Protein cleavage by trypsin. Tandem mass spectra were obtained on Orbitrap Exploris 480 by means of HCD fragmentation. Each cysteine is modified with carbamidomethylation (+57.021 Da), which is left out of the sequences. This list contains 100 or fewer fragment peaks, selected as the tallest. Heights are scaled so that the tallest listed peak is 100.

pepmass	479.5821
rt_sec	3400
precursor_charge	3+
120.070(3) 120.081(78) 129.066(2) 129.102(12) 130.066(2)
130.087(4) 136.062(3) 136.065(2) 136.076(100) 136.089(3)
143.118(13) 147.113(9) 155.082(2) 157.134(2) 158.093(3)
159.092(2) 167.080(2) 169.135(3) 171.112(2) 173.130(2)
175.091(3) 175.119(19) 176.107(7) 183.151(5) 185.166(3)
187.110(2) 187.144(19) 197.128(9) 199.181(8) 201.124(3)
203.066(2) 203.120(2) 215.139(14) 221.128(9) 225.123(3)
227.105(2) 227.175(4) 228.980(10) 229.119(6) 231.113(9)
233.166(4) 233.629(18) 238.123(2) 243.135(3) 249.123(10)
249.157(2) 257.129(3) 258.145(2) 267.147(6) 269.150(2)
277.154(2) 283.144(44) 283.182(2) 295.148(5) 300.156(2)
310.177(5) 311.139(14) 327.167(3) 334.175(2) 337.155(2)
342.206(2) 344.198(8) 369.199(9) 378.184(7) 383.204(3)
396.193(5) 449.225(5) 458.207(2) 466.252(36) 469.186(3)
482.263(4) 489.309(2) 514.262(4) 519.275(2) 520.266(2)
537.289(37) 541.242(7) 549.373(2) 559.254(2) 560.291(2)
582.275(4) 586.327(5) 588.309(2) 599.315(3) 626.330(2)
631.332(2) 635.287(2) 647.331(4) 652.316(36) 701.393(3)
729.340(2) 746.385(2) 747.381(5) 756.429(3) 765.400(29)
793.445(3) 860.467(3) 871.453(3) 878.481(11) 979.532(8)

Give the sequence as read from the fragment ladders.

With m/z 479.5821 and charge 3+, the precursor has a neutral mass of 1435.724 Da.

The y series goes from the C-terminus, and its starting value is water plus a proton (19.018):
y1 175.119: +156.101 = R
y3 369.199: +194.080 = a gap that could be G + H
y4 466.252: +97.053 = P
y5 537.289: +71.037 = A
y6 652.316: +115.027 = D
y7 765.400: +113.084 = L/I
y8 878.481: +113.081 = L/I
y9 979.532: +101.051 = T
Spacing between the final y ion and MH+: 457.20 = a gap, left open

Reading the b ions from the N-terminus, with a proton (1.007) as the start:
b2 311.139: +310.132 = a gap that could be F + Y
b3 458.207: +147.068 = F
b4 559.254: +101.047 = T

Putting the steps together: [gap 310.132]FTLLDAP[gap 194.080]R. This is not a full sequence. L stands for leucine or isoleucine, which have the same mass.

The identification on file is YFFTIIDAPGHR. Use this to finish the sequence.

310.132 = YF (calculated 310.132)
194.080 = GH (calculated 194.080)
Its calculated mass is 1435.725 Da, and the precursor gives 1435.724.

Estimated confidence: 0.99
Peak labels: 120.081: immonium F, 136.076: immonium Y, 155.082: internal-PG, 158.093: y1-NH3, 175.119: y1, 187.144: internal-TI-CO, 197.128: internal-TI-H2O, 199.181: internal-II-CO, 201.124: internal-ID-CO, 215.139: internal-TI, 221.128: internal-FT-CO, 227.175: internal-II, 229.119: internal-ID, 231.113: internal-FT-H2O, 233.629: y4++, 249.123: internal-FT, 269.150: y5++, 283.144: a2, 295.148: y2-NH3, 300.156: internal-IDA, 311.139: b2, 369.199: y3, 378.184: internal-FFT-H2O, 383.204: y7++, 396.193: internal-FFT, 449.225: y4-NH3, 458.207: b3, 466.252: y4, 520.266: y5-NH3, 537.289: y5, 541.242: b4-H2O, 559.254: b4, 635.287: y6-NH3, 652.316: y6, 765.400: y7, 860.467: y8-H2O, 878.481: y8, 979.532: y9